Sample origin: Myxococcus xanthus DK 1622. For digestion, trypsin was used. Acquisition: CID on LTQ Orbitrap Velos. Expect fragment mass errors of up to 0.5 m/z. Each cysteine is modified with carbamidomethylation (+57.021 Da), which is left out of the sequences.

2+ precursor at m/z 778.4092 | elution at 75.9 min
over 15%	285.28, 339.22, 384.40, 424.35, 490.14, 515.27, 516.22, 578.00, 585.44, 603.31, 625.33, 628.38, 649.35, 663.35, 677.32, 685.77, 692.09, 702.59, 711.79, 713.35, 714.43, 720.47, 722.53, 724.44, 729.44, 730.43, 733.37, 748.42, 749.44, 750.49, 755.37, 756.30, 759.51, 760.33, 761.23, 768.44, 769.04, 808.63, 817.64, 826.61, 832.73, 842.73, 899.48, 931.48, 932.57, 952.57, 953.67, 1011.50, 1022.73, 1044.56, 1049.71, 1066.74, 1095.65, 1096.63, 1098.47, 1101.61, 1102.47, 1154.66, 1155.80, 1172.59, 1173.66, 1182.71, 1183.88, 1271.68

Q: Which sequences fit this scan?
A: GQVVQLNDVLDEAR
Assignment confidence: 0.99
Alternatives: none

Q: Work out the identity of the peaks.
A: 490.14 -> y4, 603.31 -> y5, 931.48 -> y8, 1044.56 -> y9, 1172.59 -> y10, 1271.68 -> y11, 285.28 -> b3, 625.33 -> b6, 1066.74 -> b10, 932.57 -> y8 iso1, 1173.66 -> y10 iso1

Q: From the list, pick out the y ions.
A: y4, y5, y8, y9, y10 and y11.

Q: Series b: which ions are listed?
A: b3, b6 and b10.

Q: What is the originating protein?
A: Arginine--tRNA ligase (argS, Q1D785), residues 375 to 388.